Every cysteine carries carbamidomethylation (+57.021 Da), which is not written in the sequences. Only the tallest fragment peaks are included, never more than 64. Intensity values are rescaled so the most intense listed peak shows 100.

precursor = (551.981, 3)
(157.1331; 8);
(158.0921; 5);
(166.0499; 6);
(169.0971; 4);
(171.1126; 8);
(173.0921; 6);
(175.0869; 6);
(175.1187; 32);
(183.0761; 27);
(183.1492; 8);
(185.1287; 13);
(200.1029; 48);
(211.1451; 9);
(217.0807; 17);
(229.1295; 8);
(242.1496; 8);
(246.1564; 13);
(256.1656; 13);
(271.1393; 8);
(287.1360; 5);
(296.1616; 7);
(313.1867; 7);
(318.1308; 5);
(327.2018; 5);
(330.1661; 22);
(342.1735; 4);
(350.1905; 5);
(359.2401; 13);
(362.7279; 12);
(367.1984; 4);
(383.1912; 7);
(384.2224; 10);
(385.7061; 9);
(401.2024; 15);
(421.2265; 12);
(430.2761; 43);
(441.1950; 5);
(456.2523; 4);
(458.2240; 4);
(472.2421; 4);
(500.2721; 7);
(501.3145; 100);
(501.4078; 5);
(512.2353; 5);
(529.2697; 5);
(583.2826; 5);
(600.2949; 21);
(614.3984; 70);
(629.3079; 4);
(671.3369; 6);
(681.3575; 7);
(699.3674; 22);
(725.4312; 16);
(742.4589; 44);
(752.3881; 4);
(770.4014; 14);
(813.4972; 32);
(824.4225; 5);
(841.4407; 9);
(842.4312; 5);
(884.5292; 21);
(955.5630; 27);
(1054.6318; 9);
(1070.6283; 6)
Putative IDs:
1) AQSELAVAAAQLAAIAR 99%
Intensity explained: 83%
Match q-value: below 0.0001
Precursor neutral mass: 1652.921 Da
Order not shown by the fragments: A1-Q2, E4-L5
Annotation:
(157.1331; 8) internal-LA-CO;
(158.0921; 5) y1-NH3;
(166.0499; 6) unknown;
(169.0971; 4) unknown;
(171.1126; 8) internal-AV;
(173.0921; 6) unknown;
(175.0869; 6) unknown;
(175.1187; 32) y1;
(183.0761; 27) b2-NH3;
(183.1492; 8) unknown;
(185.1287; 13) internal-LA;
(200.1029; 48) b2;
(211.1451; 9) unknown;
(217.0807; 17) internal-SE;
(229.1295; 8) y2-NH3;
(242.1496; 8) internal-QL;
(246.1564; 13) y2;
(256.1656; 13) internal-LAA;
(271.1393; 8) internal-AAQ;
(287.1360; 5) b3;
(296.1616; 7) unknown;
(313.1867; 7) internal-AQL;
(318.1308; 5) unknown;
(327.2018; 5) internal-AAIA;
(330.1661; 22) internal-SEL;
(342.1735; 4) unknown;
(350.1905; 5) unknown;
(359.2401; 13) y3;
(362.7279; 12) unknown;
(367.1984; 4) unknown;
(383.1912; 7) unknown;
(384.2224; 10) internal-AAQL;
(385.7061; 9) unknown;
(401.2024; 15) internal-SELA;
(421.2265; 12) unknown;
(430.2761; 43) y4;
(441.1950; 5) unknown;
(456.2523; 4) unknown;
(458.2240; 4) internal-QSEL;
(472.2421; 4) unknown;
(500.2721; 7) unknown;
(501.3145; 100) y5;
(501.4078; 5) unknown;
(512.2353; 5) b5-NH3;
(529.2697; 5) b5;
(583.2826; 5) unknown;
(600.2949; 21) b6;
(614.3984; 70) y6;
(629.3079; 4) unknown;
(671.3369; 6) unknown;
(681.3575; 7) b7-H2O;
(699.3674; 22) b7;
(725.4312; 16) y7-NH3;
(742.4589; 44) y7;
(752.3881; 4) b8-H2O;
(770.4014; 14) b8;
(813.4972; 32) y8;
(824.4225; 5) b9-NH3;
(841.4407; 9) b9;
(842.4312; 5) unknown;
(884.5292; 21) y9;
(955.5630; 27) y10;
(1054.6318; 9) y11;
(1070.6283; 6) unknown

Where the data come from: The sample was prepared from Cupriavidus metallidurans CH34. Recorded for this sample: medium: Tris-buffered mineral salt medium with sodium gluconate. Peptides were generated by digestion with trypsin. For these measurements the instrument was Orbitrap Exploris 480 and fragmentation was done by HCD.